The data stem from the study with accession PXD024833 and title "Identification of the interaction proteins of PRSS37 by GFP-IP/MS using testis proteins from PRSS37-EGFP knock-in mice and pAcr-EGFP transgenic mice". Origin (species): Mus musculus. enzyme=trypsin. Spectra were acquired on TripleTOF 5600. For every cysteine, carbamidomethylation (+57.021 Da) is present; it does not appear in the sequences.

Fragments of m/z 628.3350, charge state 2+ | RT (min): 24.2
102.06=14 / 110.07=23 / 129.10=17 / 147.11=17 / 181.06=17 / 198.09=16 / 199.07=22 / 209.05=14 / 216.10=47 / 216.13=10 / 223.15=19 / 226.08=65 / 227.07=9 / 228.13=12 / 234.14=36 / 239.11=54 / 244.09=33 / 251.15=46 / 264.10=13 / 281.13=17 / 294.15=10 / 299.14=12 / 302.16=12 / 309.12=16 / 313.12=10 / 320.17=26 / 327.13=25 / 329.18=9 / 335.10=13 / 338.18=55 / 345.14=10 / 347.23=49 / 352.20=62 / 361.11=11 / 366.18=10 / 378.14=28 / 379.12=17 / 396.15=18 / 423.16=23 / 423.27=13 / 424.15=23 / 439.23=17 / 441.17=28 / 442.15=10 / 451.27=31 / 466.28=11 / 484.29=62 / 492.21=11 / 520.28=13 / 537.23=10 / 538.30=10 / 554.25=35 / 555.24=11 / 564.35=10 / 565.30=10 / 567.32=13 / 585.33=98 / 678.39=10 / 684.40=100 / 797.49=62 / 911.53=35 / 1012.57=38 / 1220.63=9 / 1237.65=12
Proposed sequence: ENTNLVTHLSK (prob. 0.99)
Mods: none | Molecular formula: C53H90N16O19 | Calculated mass: 1254.6568 Da | Error: -1.1 ppm | Matched intensity: 74% | Cleavages seen: 9 of 10 | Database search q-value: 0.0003 | Protein match: Coiled-coil domain-containing protein 40 (Ccdc40, Q8BI79) | Species: Mus musculus | Measured neutral mass: 1254.655 Da | Residues whose order the peaks leave open: E1-N2
Peak assignments: a1 = 102.06; Imm-H = 110.07; y1-H2O = 129.10; y1 = 147.11; a2 = 216.10; y2-H2O = 216.13; int(HL-CO) = 223.15; b2-H2O = 226.08; b2-NH3 = 227.07; int(NL) = 228.13; y2 = 234.14; int(TH) = 239.11; b2 = 244.09; int(HL) = 251.15; int(VTH-H2O) = 320.17; b3-H2O = 327.13; int(TNL) = 329.18; int(VTH) = 338.18; b3 = 345.14; y3 = 347.23; int(THL) = 352.20; int(THLS) = 439.23; b4-H2O = 441.17; b4-NH3 = 442.15; int(LVTH) = 451.27; y4-H2O = 466.28; y4 = 484.29; b5-H2O = 554.25; b5-NH3 = 555.24; y5-H2O = 567.32; y5 = 585.33; y6 = 684.40; y7 = 797.49; y8 = 911.53; y9 = 1012.57